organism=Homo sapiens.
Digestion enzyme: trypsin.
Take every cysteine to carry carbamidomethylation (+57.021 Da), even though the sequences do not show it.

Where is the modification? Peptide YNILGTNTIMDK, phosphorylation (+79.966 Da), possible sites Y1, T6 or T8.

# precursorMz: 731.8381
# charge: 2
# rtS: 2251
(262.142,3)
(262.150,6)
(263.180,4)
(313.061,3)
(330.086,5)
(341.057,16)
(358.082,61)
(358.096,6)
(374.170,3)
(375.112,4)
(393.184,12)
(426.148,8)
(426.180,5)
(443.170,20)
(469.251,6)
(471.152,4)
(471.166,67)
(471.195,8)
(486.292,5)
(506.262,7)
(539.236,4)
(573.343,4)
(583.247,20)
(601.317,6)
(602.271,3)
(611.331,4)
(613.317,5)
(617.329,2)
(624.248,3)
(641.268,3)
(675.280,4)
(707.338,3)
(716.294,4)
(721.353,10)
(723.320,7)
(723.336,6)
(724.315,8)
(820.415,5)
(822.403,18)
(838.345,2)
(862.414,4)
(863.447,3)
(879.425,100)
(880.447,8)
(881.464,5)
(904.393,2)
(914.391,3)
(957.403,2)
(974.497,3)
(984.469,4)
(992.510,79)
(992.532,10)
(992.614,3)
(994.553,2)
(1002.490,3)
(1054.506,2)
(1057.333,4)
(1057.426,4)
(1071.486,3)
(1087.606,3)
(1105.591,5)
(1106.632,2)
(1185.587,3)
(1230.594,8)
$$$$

The site that agrees with b3 at 471.166, y8 at 879.425 and y9 at 992.510 is Y1 and not T6. Looking at b3 at 471.166, y8 at 879.425 and y9 at 992.510, the match is with Y1, not with T8. Modification site Y1, peptide Y[Phospho]NILGTNTIMDK.

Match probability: 99%
Explained peaks: {"262.14": "y2", "330.09": "a2", "341.06": "b2-NH3", "358.08": "b2", "374.17": "int GTNT", "393.18": "y3", "443.17": "a3", "471.17": "b3", "506.26": "y4", "601.32": "y11-H2O^2", "624.25": "b5-NH3", "641.27": "b5", "721.35": "y6", "723.32": "precursor-NH3^2", "724.32": "b6-H2O", "822.40": "y7", "838.35": "b7-H2O", "862.41": "y8-NH3", "879.43": "y8", "957.40": "b8", "974.50": "y9-H2O", "992.51": "y9", "1105.59": "y10"}